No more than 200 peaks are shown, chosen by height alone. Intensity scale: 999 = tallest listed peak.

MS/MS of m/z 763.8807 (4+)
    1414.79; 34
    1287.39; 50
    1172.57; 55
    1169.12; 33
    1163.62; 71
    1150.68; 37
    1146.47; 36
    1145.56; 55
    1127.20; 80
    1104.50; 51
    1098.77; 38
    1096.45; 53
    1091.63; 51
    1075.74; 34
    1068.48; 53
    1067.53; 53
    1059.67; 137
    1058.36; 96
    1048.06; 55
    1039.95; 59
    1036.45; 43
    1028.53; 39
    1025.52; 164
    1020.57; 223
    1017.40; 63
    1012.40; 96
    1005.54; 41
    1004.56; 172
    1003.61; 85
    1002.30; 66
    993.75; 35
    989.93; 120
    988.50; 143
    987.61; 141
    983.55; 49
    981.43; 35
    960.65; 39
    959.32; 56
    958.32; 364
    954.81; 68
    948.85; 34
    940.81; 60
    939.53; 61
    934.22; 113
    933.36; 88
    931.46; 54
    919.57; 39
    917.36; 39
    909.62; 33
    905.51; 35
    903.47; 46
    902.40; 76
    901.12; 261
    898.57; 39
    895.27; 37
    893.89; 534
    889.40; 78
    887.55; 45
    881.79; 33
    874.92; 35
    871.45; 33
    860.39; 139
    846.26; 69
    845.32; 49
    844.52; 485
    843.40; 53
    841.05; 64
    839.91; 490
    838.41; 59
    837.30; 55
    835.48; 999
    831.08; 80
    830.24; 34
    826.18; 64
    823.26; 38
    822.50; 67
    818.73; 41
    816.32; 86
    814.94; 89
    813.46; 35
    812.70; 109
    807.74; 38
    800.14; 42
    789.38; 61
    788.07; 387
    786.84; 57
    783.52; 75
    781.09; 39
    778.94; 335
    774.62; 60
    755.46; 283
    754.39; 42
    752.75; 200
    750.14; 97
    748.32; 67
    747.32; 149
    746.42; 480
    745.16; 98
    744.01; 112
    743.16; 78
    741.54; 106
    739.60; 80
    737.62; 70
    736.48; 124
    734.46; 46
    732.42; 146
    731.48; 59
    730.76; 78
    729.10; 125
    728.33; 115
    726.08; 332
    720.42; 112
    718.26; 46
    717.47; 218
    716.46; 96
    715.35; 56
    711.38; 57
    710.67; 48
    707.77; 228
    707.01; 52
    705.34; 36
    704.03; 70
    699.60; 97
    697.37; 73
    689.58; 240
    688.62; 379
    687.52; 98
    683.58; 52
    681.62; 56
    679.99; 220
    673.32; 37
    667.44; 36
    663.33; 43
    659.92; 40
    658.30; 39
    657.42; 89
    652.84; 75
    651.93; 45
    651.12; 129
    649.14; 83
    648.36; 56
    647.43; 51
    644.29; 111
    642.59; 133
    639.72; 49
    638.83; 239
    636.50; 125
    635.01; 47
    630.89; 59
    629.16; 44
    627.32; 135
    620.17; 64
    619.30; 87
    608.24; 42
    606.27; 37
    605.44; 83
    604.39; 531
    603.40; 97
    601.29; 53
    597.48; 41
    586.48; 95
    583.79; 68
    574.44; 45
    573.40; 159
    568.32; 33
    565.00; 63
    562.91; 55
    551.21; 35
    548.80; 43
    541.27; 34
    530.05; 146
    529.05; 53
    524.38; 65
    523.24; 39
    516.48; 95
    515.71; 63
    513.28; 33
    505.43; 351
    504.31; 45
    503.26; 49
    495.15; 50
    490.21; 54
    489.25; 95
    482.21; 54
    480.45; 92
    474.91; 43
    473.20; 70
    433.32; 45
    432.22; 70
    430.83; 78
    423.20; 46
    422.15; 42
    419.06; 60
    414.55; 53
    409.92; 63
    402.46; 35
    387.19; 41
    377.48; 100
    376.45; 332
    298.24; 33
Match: [+229.1629]-ASTLDEIADMVLDNM[+15.9949]IASGQLDESIR
Estimated confidence: 80%
Alternative assignments: [+229.1629]-ASTLDEIADM[+15.9949]VLDNMIASGQLDESIR - 5%
Precursor neutral mass: 3051.494 Da
Identified fragments for the leading candidate:
- 489.25: b3
- 619.30: y5
- 688.62: b11++
- 717.47: b5
- 732.42: y6
- 839.91: y15++
- 860.39: y7
- 933.36: b15++
- 989.93: b16++
- 1004.56: y9
- 1005.54: y9 iso1
- 1012.40: y18++ or b8-H2O
- 1059.67: b18-H2O++
- 1145.56: b9
- 1146.47: b9 iso1

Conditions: Sample source (organism): Homo sapiens. The sample: fraction: 2. Digestion enzyme: trypsin. Acquired on Orbitrap Fusion Lumos with CID. The fragment scans are low resolution (about ±0.5 m/z).